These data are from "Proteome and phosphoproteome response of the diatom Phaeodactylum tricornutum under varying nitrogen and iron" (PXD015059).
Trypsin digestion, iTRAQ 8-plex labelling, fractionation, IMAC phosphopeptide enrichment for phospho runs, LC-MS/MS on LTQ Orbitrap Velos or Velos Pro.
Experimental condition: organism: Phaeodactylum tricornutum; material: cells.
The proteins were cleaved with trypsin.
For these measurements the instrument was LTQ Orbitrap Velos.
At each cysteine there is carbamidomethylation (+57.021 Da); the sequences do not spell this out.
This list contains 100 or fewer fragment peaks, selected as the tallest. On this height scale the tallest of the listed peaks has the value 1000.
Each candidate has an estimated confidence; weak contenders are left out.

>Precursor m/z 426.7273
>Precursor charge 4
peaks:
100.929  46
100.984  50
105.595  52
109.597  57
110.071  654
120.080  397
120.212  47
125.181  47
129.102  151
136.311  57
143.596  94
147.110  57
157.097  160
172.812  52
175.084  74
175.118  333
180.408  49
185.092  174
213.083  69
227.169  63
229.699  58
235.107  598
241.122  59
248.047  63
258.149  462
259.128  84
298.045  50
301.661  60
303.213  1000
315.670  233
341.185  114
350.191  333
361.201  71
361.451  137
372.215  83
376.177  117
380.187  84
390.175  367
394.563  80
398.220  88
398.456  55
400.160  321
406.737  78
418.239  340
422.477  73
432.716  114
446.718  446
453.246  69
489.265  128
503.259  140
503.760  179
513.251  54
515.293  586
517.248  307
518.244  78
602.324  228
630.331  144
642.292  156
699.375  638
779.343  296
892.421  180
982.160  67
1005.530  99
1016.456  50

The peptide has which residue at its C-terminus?
Arginine, symbol R.

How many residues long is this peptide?
It has 14 residues.

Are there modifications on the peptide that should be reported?
The answer is no.

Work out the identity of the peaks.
{"110.071": "Imm-H", "120.080": "Imm-F", "143.596": "y2-NH3++", "157.097": "int(PS-CO)", "175.118": "y1", "185.092": "int(PS)", "235.107": "a2", "258.149": "y4++", "303.213": "y2", "341.185": "y6-H2O++", "350.191": "y6++", "361.201": "y12++++", "390.175": "b6++", "398.220": "y7-NH3++", "400.160": "b3", "406.737": "y7++", "418.239": "y3", "446.718": "b7++", "503.259": "b8++", "515.293": "y4", "517.248": "int(HIEH)", "602.324": "y5", "642.292": "b5", "699.375": "y6", "779.343": "b6", "892.421": "b7"}

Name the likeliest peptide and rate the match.
DFHIEHLLPSPDKR [very high]